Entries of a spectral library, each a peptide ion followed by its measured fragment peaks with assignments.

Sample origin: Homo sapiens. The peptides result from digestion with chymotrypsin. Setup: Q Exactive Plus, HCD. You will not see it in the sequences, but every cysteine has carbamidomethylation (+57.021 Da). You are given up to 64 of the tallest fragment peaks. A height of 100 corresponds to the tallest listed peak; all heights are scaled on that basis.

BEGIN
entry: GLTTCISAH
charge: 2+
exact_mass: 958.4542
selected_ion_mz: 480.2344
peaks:
110.071 / 25 [imm. H]
120.081 / 8
129.102 / 26
130.086 / 6
132.102 / 3
133.043 / 10 [imm. C(cam)]
133.060 / 3
136.076 / 4
143.118 / 100 [a2]
156.077 / 70 [y1]
157.097 / 7
171.112 / 37 [b2]
175.108 / 13 [int TT-CO]
182.081 / 4
185.092 / 11 [int TT-H2O]
186.124 / 3
197.165 / 3
199.181 / 10
203.102 / 11 [int TT]
210.025 / 13
215.139 / 3 [int LT]
226.155 / 4
227.114 / 20 [y2]
227.138 / 3
227.176 / 3
246.127 / 5 [int CI-CO]
254.151 / 5 [b3-H2O]
262.085 / 6 [int TC]
269.015 / 6
272.161 / 10 [b3]
274.121 / 5 [int CI]
281.198 / 3
294.133 / 5 [y5^2+]
295.164 / 3
296.136 / 3 [y3-H2O]
299.208 / 8
314.145 / 33 [y3]
327.204 / 4
337.186 / 3
344.657 / 7 [y6^2+]
345.122 / 4
355.197 / 6 [b4-H2O]
361.155 / 3 [int CIS]
363.136 / 3
364.163 / 10
375.171 / 3 [int TCI]
377.171 / 17
386.177 / 8 [y7-H2O^2+]
414.183 / 3
427.229 / 23 [y4]
428.741 / 4
462.217 / 5
471.226 / 7 [parent-H2O^2+]
515.232 / 3 [b5-H2O]
569.250 / 3 [y5-H2O]
570.229 / 4
587.260 / 41 [y5]
598.268 / 3
688.307 / 28 [y6]
715.335 / 6
718.392 / 3
732.363 / 14
753.333 / 7
789.354 / 26 [y7]
END
Match confidence: very high

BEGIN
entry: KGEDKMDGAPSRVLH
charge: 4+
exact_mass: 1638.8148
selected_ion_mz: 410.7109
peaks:
101.071 / 5
102.055 / 9 [imm. E]
104.053 / 20 [imm. M]
110.072 / 76 [imm. H]
120.081 / 6
129.102 / 75
136.076 / 16
141.066 / 7
156.077 / 100 [y1]
159.076 / 9 [int GE-CO]
169.097 / 6 [b2-NH3]
173.056 / 18 [int DG]
173.129 / 5
185.165 / 5
187.071 / 10 [int GE]
199.181 / 7
226.118 / 11 [int GAP]
235.119 / 12
239.115 / 6
244.129 / 9 [int DK]
253.124 / 8
262.129 / 5
269.160 / 7 [y2]
298.141 / 5 [b3-NH3]
298.655 / 9
304.097 / 7 [int MDG]
307.167 / 6
327.649 / 6
354.711 / 63 [y6^2+]
390.229 / 6 [y7^2+]
394.169 / 8 [b7-NH3^2+]
401.952 / 6
402.200 / 9 [a4]
404.217 / 5 [y11^3+]
406.454 / 33 [parent-NH3^4+]
406.704 / 26 [parent-NH3^4+ isotope]
413.166 / 9 [b4-NH3]
418.741 / 21 [y8^2+]
419.194 / 6
430.192 / 13 [b4]
442.559 / 8 [y12^3+]
476.253 / 29 [y9^2+]
489.913 / 5
498.572 / 6
504.580 / 54 [y14^3+]
524.261 / 7
541.258 / 6 [b5-NH3]
541.773 / 12 [y10^2+]
544.250 / 9
553.347 / 8 [int PSRVL]
555.201 / 6
558.287 / 11 [b5]
559.798 / 16
561.231 / 6
571.356 / 6
611.365 / 7 [y5]
663.334 / 5 [y12^2+]
676.261 / 6
678.828 / 6
681.406 / 7
708.414 / 50 [y6]
733.276 / 5
796.432 / 12
836.477 / 6 [y8]
END
Match confidence: very high

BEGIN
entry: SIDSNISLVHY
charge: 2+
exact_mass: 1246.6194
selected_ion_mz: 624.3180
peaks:
101.071 / 3
102.055 / 3
104.053 / 2
110.072 / 17 [imm. H]
115.087 / 2
120.081 / 22
128.107 / 4
129.102 / 30
132.102 / 3
133.062 / 2
136.076 / 8 [imm. Y]
155.081 / 2
156.077 / 6
165.054 / 3
166.086 / 5
171.113 / 2
173.128 / 100 [a2]
177.102 / 3
182.081 / 5 [y1]
200.140 / 3 [int NI-CO]
201.123 / 25 [b2]
202.082 / 2 [int SN]
203.066 / 3 [int DS]
205.097 / 2
210.025 / 3
215.139 / 2
228.135 / 2 [int NI]
229.118 / 3 [int ID]
229.155 / 2
235.122 / 3
237.134 / 4 [int VH]
240.135 / 2
253.130 / 4
263.139 / 6
299.099 / 2 [int DSN-H2O]
301.129 / 4 [y2-H2O]
315.166 / 2 [int SNI]
316.150 / 8 [b3]
317.108 / 4 [int DSN]
319.140 / 39 [y2]
385.171 / 3 [b4-H2O]
386.240 / 2
402.195 / 2 [int SNIS]
418.208 / 9 [y3]
430.192 / 3 [int IDSN]
437.251 / 4 [int SLVH]
482.188 / 3
499.213 / 5 [b5-H2O]
500.201 / 2 [b5-NH3]
517.223 / 2 [b5]
531.296 / 4 [y4]
612.299 / 4 [b6-H2O]
618.325 / 14 [y5]
630.310 / 4 [b6]
700.404 / 3
729.379 / 3
731.408 / 6 [y6]
751.402 / 2
845.451 / 4 [y7]
866.433 / 4
932.481 / 6 [y8]
1029.501 / 3 [y9-H2O]
1030.480 / 3 [y9-NH3]
1047.511 / 20 [y9]
END
Match confidence: very high

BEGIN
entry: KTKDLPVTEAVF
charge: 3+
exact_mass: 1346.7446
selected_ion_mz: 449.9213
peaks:
101.071 / 2
102.055 / 5 [imm. E]
103.055 / 3
104.053 / 3
110.072 / 12
115.087 / 2
119.049 / 2
120.081 / 100 [imm. F]
129.102 / 19
132.102 / 5
136.075 / 20
139.112 / 9
143.118 / 4
149.059 / 4
150.058 / 4
156.077 / 5
165.054 / 5
166.072 / 2
166.086 / 78 [y1]
169.133 / 13 [int PV-CO]
171.112 / 2 [b3-NH3^2+]
173.128 / 7 [int VT-CO]
182.081 / 9
185.165 / 3
187.144 / 2
188.070 / 2
195.149 / 2
197.128 / 8 [int PV]
200.139 / 3
201.123 / 4 [int VT]
203.103 / 4 [int TE-CO]
213.087 / 2 [int TE-H2O]
226.119 / 2
231.097 / 8 [int TE]
265.154 / 3 [y2]
280.167 / 4 [int PVT-H2O]
298.176 / 2 [int PVT]
302.133 / 6 [int TEA]
308.169 / 2
377.731 / 2
392.733 / 2
442.262 / 4 [b8^2+]
448.247 / 3
457.250 / 3
475.274 / 2
484.274 / 2
492.778 / 4
493.287 / 2
495.738 / 3
497.785 / 6 [b9-H2O^2+]
498.264 / 4 [b9-NH3^2+]
506.786 / 11 [b9^2+]
528.307 / 3
533.297 / 3 [b10-H2O^2+]
538.294 / 4
542.304 / 9 [b10^2+]
568.337 / 2 [b5-H2O]
586.350 / 6 [b5]
657.392 / 3
699.347 / 3
782.484 / 5 [b7]
887.470 / 3
1012.556 / 4 [b9]
1083.607 / 8 [b10]
END
Match confidence: very high

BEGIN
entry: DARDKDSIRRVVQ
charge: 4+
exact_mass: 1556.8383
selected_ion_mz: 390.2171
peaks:
101.071 / 7 [imm. Q]
110.071 / 8
129.102 / 24
130.050 / 24 [y1-NH3]
147.076 / 21 [y1]
159.076 / 18 [a2]
183.112 / 6 [int SI-H2O]
201.123 / 8 [int SI]
229.117 / 7 [y2-NH3]
232.124 / 5
241.129 / 5
342.158 / 6 [b6-H2O^2+]
343.171 / 11 [b3]
351.163 / 8 [b6^2+]
356.956 / 6
357.204 / 15
357.455 / 8
358.202 / 16
358.452 / 12
361.459 / 42 [y12^4+]
361.710 / 25 [y12^4+ isotope]
361.881 / 12
363.956 / 10
364.208 / 9
365.244 / 5
378.960 / 9
379.213 / 10
381.458 / 8
381.707 / 9
385.714 / 15 [parent-H2O^4+]
385.961 / 48 [parent-NH3^4+]
386.212 / 27 [parent-NH3^4+ isotope]
400.230 / 9 [int RDK]
405.214 / 7 [b10^3+]
420.756 / 11 [y7-NH3^2+]
422.755 / 9
423.229 / 6
429.269 / 61 [y7^2+]
432.567 / 5
433.251 / 6
438.922 / 10
442.249 / 5
452.258 / 10
456.256 / 7
457.931 / 23 [y11^3+]
458.198 / 15 [b4]
461.931 / 7
464.266 / 5
465.588 / 5
470.261 / 8
471.295 / 28
475.220 / 5
475.934 / 18
478.270 / 15 [y8-NH3^2+]
479.267 / 6
481.252 / 6
481.610 / 53 [y12^3+]
484.937 / 14
486.782 / 100 [y8^2+]
491.774 / 7
508.605 / 5
514.276 / 9
550.831 / 8 [y9^2+]
586.292 / 8 [b5]
END
Match confidence: very high